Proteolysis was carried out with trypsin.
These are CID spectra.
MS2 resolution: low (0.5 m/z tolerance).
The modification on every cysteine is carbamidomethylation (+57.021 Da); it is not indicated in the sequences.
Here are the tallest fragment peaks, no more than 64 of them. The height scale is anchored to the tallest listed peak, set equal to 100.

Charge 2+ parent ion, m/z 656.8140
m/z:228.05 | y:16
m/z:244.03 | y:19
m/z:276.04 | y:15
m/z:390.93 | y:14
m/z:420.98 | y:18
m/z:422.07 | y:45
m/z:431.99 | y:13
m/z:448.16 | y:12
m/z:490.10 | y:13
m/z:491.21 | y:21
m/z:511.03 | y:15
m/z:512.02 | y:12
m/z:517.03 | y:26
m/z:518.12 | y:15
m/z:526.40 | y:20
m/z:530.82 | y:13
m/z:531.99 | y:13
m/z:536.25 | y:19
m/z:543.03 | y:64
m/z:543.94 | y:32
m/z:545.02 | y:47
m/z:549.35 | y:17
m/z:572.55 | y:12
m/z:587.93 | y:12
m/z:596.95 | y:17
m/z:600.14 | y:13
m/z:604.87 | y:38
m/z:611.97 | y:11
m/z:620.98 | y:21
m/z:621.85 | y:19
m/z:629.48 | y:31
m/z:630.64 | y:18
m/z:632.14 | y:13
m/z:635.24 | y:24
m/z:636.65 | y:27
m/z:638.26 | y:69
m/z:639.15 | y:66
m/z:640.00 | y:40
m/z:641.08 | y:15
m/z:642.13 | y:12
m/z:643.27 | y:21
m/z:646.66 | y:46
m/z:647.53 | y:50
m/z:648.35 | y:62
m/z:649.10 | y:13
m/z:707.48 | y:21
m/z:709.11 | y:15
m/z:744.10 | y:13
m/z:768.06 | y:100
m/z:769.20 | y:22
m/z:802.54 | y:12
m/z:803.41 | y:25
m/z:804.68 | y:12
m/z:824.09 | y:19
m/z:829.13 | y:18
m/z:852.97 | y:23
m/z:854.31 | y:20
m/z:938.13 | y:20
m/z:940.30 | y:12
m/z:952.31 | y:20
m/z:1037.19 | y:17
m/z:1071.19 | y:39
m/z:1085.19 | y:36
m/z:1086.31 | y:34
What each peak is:
b2+	228.05
y2+	276.04
y3+	390.93
b4+	431.99
y4+	490.10
y9++	543.03
b5+	545.02
y5+	604.87
prec-H2O++	647.53
y6+	768.06
y6+ isotope	769.20
y8+	938.13
b9+	1037.19
y9+	1085.19
Best hit: NIM[Oxidation]GIYDVDTR [99%]
Theoretical neutral mass: 1311.6129 Da; Mass error: +0.4 ppm; Matched intensity: 29%; Observed mass: 1311.613 Da